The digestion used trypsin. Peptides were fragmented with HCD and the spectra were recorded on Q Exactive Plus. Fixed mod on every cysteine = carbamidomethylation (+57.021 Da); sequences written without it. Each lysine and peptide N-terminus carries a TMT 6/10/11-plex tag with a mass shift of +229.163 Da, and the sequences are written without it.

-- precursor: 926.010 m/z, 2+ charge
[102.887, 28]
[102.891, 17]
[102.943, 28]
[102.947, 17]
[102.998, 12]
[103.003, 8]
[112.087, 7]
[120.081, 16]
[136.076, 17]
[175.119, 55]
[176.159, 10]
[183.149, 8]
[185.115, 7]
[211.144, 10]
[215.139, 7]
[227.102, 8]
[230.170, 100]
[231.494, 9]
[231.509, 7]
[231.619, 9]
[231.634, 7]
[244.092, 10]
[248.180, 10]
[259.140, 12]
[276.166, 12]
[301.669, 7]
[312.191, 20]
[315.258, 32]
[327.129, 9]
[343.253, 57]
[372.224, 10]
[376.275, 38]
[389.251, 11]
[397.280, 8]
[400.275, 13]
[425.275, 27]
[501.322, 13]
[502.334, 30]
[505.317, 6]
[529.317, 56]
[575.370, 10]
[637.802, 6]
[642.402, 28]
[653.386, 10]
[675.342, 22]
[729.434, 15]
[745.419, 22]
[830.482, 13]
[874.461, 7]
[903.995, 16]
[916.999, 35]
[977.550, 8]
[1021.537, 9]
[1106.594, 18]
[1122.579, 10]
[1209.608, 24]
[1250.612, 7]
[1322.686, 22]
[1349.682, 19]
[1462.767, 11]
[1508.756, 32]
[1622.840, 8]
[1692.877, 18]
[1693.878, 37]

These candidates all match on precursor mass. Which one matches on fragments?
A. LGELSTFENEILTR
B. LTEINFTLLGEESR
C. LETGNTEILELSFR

LGELSTFENEILTR, option A. Number of matched b and y ions: 21 for A, 3 for B and 3 for C.

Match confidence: very high
What each peak is: tag ion at 230.170 | b1 at 343.253 | b3 at 529.317 | y1 at 175.119 | precursor-H2O 2+ at 916.999 | y13 at 1508.756 | a1 at 315.258 | y4 at 502.334 | b4 at 642.402 | y10 at 1209.608 | y6 at 745.419 | y11 at 1322.686 | b10 at 1349.682 | b8 at 1106.594 | imm. F at 120.081 | b5 at 729.434 | a3 at 501.322 | b6 at 830.482 | b2 at 400.275 | y2 at 276.166 | y2-NH3 at 259.140 | b11 at 1462.767 | y3 at 389.251 | y3-NH3 at 372.224 | internal-EN at 244.092 | y9 at 1122.579 | y8 at 1021.537 | b7 at 977.550 | y7 at 874.461 | internal-LT at 215.139 | imm. R-NH3 at 112.087